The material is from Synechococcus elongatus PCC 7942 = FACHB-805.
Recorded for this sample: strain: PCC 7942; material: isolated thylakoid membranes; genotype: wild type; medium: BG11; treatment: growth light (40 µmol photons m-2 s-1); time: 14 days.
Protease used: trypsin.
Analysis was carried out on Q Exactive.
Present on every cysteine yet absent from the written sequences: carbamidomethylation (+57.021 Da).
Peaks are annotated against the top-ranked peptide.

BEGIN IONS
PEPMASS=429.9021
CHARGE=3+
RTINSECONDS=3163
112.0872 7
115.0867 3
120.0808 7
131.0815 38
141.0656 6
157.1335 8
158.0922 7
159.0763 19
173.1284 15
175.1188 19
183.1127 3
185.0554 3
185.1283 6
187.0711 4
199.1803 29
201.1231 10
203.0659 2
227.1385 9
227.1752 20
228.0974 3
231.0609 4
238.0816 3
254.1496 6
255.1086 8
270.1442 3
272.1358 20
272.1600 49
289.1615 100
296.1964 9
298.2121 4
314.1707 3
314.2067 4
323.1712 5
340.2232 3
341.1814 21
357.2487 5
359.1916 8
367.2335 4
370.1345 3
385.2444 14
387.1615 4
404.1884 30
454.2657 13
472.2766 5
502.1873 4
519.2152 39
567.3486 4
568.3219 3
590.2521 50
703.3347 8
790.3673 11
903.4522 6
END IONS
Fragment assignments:
175.1188: y1
289.1615: y2
404.1884: y3
519.2152: y4
590.2521: y5
703.3347: y6
790.3673: y7
903.4522: y8
159.0763: b2
272.1600: b3
385.2444: b4
158.0922: y1-NH3
272.1358: y2-NH3
387.1615: y3-NH3
502.1873: y4-NH3
141.0656: b2-H2O
254.1496: b3-H2O
367.2335: b4-H2O
567.3486: b6-H2O
131.0815: a2
357.2487: a4
157.1335: AI-CO internal
173.1284: LS-CO internal
183.1127: LS-H2O internal
185.1283: AI internal
187.0711: AD internal
199.1803: II-CO internal
201.1231: LS internal
203.0659: DD-CO internal
227.1752: II internal
231.0609: DD internal
296.1964: ILS-H2O internal
298.2121: AII internal
314.2067: ILS internal
112.0872: immonium R-NH3
Interpretation: SAIILSLADDNR
Match confidence: 0.99
Elemental formula: C54H94N16O20 | Theoretical neutral mass: 1286.6830 Da | Precursor error: +1.1 ppm | Share of listed intensity explained: 85% | Backbone bonds with an ion: 10 of 11 | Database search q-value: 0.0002 | Residues the ladder does not order: S1-A2